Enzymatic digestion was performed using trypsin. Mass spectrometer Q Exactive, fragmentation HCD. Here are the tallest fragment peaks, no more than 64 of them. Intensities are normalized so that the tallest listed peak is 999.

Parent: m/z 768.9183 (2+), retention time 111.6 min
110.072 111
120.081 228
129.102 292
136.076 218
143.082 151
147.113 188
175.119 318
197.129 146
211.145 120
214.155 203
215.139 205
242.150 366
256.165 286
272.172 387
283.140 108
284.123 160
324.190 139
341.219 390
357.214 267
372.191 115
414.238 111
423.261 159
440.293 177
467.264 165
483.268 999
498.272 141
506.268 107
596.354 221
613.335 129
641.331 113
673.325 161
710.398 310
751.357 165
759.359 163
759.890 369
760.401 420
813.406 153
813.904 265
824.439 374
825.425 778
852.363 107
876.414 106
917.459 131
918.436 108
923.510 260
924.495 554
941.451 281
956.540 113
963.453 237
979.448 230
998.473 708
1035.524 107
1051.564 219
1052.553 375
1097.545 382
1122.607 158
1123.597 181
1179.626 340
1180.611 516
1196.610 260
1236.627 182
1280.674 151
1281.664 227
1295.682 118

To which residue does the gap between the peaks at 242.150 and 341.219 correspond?
Gap: 99.069 | Match: valine (V) | Residue mass: 99.068

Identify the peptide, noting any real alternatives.
  QLVVVGPC(+57.02)SVHDVK (0.99)

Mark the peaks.
H immonium 110.072
y1-H2O 129.102
y1 147.113
a2 214.155
b2 242.150
internal VVG 256.165
b3-NH3 324.190
b3 341.219
b4-NH3 423.261
y4 498.272
parent-NH3 2+ 760.401
y8 941.451
y9 998.473
y10 1097.545
y11 1196.610
y12 1295.682

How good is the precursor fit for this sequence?
Compared with the calculated m/z (768.9138), the error amounts to +5.9 ppm.

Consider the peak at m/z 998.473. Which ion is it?
Ion y9 is the peak at m/z 998.473: the last 9 residues (GPCSVHDVK), charge 1+.

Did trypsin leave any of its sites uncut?
The peptide contains none.